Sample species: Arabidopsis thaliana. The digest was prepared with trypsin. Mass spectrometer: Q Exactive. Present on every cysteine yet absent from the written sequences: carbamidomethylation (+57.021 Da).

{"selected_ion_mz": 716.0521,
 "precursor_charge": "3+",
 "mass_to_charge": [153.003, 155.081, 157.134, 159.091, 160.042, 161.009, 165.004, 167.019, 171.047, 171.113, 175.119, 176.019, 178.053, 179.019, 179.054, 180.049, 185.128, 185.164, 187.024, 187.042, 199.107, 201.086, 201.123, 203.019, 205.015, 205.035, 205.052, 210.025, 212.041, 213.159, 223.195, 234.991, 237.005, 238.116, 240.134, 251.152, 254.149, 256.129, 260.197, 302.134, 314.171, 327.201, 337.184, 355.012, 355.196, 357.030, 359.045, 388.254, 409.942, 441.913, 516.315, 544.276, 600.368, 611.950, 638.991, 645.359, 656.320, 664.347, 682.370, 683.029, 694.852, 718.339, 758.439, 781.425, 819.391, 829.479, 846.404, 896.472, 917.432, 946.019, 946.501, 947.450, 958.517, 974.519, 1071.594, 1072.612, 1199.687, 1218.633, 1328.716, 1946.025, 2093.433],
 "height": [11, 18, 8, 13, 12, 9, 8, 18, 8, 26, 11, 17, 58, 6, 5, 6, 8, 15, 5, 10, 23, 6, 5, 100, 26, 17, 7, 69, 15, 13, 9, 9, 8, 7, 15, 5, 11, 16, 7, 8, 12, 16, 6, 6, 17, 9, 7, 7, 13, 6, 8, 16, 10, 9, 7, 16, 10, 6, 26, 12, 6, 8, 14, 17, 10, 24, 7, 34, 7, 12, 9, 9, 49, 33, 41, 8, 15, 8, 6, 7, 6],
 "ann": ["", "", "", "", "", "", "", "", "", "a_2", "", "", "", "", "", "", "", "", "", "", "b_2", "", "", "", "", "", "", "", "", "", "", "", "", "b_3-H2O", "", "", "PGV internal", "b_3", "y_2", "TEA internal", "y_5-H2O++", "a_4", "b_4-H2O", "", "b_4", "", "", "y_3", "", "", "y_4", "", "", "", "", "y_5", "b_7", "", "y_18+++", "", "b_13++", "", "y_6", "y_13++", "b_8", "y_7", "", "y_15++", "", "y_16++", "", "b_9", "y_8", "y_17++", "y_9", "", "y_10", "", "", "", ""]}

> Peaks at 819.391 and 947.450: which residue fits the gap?
The peaks are 128.059 apart, matching glutamine (Q) with residue mass 128.059.

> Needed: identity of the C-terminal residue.
Lysine, i.e. K.

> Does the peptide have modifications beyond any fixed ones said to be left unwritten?
No modification to report.

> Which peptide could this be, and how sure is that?
TPGVTEAYQKIEALEQQIK (prob. 99%)